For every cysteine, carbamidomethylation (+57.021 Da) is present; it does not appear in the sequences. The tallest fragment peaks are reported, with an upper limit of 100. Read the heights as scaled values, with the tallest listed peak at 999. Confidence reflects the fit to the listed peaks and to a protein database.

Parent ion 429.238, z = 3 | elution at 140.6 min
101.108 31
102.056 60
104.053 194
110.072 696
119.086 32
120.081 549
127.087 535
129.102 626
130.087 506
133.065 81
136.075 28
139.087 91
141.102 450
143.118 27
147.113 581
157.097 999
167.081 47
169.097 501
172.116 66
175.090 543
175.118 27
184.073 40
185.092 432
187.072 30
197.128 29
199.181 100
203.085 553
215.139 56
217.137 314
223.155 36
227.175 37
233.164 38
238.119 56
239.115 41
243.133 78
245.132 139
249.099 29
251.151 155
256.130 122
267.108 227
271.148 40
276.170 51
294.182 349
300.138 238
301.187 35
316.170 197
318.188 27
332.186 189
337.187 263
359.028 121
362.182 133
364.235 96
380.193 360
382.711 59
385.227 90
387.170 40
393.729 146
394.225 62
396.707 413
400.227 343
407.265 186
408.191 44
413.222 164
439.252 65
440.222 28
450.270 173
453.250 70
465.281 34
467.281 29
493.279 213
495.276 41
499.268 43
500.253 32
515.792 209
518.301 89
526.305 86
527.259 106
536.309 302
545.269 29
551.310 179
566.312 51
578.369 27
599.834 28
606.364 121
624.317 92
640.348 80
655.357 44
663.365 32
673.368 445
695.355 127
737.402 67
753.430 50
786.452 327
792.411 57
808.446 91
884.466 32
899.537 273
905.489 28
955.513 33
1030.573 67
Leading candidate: SPAMLLHELFK - 99%
Molecular formula: C60H96N14O15S | Taxon: Caenorhabditis elegans
Peak annotations: 101.11 = imm. K | 102.06 = imm. E | 104.05 = imm. M | 110.07 = imm. H | 120.08 = imm. F | 129.10 = y1-H2O | 130.09 = y1-NH3 | 141.10 = PA-CO internal | 147.11 = y1 | 157.10 = a2 | 167.08 = b2-H2O | 169.10 = PA internal | 175.09 = AM-CO internal | 185.09 = b2 | 199.18 = LL-CO internal | 203.09 = AM internal | 215.14 = EL-CO internal | 217.14 = ML-CO internal | 223.16 = LH-CO internal | 227.18 = LL internal | 238.12 = b3-H2O | 239.12 = HE-CO internal | 243.13 = EL internal | 245.13 = ML internal | 249.10 = HE-H2O internal | 251.15 = LH internal | 256.13 = b3 | 267.11 = HE internal | 276.17 = y2-H2O | 294.18 = y2 | 300.14 = PAM internal | 316.17 = AML internal | 337.19 = y5++ | 362.18 = LHE-H2O internal | 364.24 = LLH internal | 380.19 = LHE internal | 387.17 = b4 | 393.73 = y6++ | 400.23 = y10+++ | 407.27 = y3 | 413.22 = PAML internal | 440.22 = b8++ | 450.27 = y7++ | 493.28 = LLHE internal | 495.28 = MLLH internal | 500.25 = b5 | 515.79 = y8++ | 518.30 = y4-H2O | 526.31 = PAMLL internal | 527.26 = HELF internal | 536.31 = y4 | 551.31 = y9++ | 599.83 = y10++ | 655.36 = y5-H2O | 663.37 = PAMLLH internal | 673.37 = y5 | 786.45 = y6 | 899.54 = y7 | 1030.57 = y8

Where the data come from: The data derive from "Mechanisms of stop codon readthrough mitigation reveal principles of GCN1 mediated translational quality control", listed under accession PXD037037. Species in the dataset: Caenorhabditis elegans and Homo sapiens. Protease: trypsin. The instrument was Q Exactive HF, and the fragmentation method was HCD.